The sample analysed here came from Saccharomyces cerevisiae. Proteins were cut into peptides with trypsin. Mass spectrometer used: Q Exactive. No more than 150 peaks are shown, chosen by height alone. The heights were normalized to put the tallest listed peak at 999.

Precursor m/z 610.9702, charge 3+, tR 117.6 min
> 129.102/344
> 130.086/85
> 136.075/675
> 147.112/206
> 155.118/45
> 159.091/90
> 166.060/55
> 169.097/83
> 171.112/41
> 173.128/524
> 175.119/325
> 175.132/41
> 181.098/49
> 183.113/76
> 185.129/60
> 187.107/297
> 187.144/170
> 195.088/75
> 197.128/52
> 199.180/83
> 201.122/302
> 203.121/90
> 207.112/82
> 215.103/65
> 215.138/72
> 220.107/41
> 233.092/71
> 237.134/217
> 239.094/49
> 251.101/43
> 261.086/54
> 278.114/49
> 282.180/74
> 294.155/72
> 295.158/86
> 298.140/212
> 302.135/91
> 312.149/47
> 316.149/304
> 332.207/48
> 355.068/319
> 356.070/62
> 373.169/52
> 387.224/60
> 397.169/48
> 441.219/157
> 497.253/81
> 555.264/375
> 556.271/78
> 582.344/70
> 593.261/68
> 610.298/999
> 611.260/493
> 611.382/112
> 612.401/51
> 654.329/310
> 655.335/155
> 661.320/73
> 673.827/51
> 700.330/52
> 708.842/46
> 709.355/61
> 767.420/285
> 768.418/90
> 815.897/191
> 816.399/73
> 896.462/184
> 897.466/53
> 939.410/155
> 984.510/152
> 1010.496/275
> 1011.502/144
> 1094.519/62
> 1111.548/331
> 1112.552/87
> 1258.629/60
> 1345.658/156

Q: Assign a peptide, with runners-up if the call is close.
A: LSDVASFTNELVNHER
Estimated confidence: 0.99

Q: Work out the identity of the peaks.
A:
- 175.119: y1
- 441.219: y3
- 555.264: y4
- 654.329: y5
- 767.420: y6
- 896.462: y7
- 1010.496: y8
- 1111.548: y9
- 1258.629: y10
- 1345.658: y11
- 708.842: y12++
- 815.897: y14++
- 201.122: b2
- 316.149: b3
- 1094.519: y9-NH3
- 700.330: y12-NH3++
- 183.113: b2-H2O
- 298.140: b3-H2O
- 173.128: a2
- 171.112: VA internal
- 187.107: DV-CO internal
- 215.103: DV internal
- 302.135: SDV internal
- 373.169: SDVA internal
- 556.271: y4 13C
- 655.335: y5 13C
- 768.418: y6 13C
- 816.399: y14++ 13C
- 897.466: y7 13C
- 1011.502: y8 13C
- 1112.552: y9 13C

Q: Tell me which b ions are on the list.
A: b2 and b3.

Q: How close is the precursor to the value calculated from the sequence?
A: The m/z calculates to 610.9709, so the error is -1.1 ppm.